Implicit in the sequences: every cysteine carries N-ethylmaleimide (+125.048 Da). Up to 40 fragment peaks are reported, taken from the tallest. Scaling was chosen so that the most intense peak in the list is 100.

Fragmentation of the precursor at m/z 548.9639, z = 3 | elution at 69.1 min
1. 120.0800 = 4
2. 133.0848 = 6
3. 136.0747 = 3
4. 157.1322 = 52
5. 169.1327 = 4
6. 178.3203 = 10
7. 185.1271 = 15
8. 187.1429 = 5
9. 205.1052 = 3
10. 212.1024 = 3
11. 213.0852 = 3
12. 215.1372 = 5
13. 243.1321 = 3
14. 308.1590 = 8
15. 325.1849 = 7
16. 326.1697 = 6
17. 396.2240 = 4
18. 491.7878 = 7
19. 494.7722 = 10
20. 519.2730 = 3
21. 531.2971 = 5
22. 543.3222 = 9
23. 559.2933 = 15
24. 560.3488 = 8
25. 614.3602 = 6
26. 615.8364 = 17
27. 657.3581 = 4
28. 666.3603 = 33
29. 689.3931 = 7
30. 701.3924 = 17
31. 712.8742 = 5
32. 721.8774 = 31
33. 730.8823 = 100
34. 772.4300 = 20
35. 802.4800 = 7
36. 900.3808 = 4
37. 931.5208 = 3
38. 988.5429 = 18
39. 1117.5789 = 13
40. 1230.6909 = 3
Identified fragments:
560.35,y5
689.39,y6
802.48,y7
931.52,y8
988.54,y9
494.77,y9 2+
1117.58,y10
559.29,y10 2+
615.84,y11 2+
666.36,y12 2+
730.88,y13 2+
185.13,b2
543.32,y5-NH3
721.88,y13-H2O 2+
712.87,b13-NH3 2+
157.13,a2
187.14,TL-CO internal
215.14,TL internal
243.13,IE internal
Peptide candidates:
  AIETLEGELESLRGK | secure, 99%
Mods: none; Elemental formula: C70H121N19O26; Theoretical neutral mass: 1643.8730 Da; Error: -1.9 ppm; Explained intensity: 73%; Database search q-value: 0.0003; Protein: Structural maintenance of chromosomes protein 4 (FGENESH: predicted gene_9.458, A0A0K3CPZ1); Protein positions: 1248-1262; Precursor neutral mass: 1643.870 Da; Residues whose order the peaks leave open: A1-I2, S11-K15

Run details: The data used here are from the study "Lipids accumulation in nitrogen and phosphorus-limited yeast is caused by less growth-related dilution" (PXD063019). Species listed for the study: Yarrowia lipolytica and Rhodotorula toruloides. enzyme=trypsin. Precursors were fragmented using HCD.